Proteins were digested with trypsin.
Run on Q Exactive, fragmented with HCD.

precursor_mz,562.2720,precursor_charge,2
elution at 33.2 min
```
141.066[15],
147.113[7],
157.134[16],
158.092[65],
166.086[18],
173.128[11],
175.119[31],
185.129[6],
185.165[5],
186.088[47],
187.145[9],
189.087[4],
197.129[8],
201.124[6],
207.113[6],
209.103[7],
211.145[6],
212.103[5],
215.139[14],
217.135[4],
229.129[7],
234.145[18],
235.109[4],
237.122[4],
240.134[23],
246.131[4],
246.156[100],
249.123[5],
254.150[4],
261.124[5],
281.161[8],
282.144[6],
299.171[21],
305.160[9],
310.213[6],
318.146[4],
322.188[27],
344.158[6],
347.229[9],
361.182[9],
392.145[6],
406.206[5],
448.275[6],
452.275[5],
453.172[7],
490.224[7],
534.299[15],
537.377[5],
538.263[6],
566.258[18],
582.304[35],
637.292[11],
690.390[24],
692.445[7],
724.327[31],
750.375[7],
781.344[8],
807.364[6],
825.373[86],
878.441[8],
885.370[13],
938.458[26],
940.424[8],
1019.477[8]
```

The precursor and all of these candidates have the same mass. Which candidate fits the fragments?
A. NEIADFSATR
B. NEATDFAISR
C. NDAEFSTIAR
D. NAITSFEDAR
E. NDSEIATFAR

Choice D (NAITSFEDAR). Matching b and y ions: 1 for A, 1 for B, 2 for C, 10 for D and 2 for E.

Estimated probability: 99%
Annotation: 157.13 -> internal AI-CO, 158.09 -> a2+, 175.12 -> y1+, 185.13 -> internal AI, 186.09 -> b2+, 187.15 -> internal IT-CO, 189.09 -> internal TS, 197.13 -> internal IT-H2O, 207.11 -> internal SF-CO, 215.14 -> internal IT, 229.13 -> y2-NH3+, 235.11 -> internal SF, 246.16 -> y2+, 281.16 -> b3-H2O+, 282.14 -> b3-NH3+, 299.17 -> b3+, 344.16 -> y3-NH3+, 361.18 -> y3+, 392.15 -> internal FED, 490.22 -> y4+, 637.29 -> y5+, 724.33 -> y6+, 807.36 -> y7-H2O+, 825.37 -> y7+, 938.46 -> y8+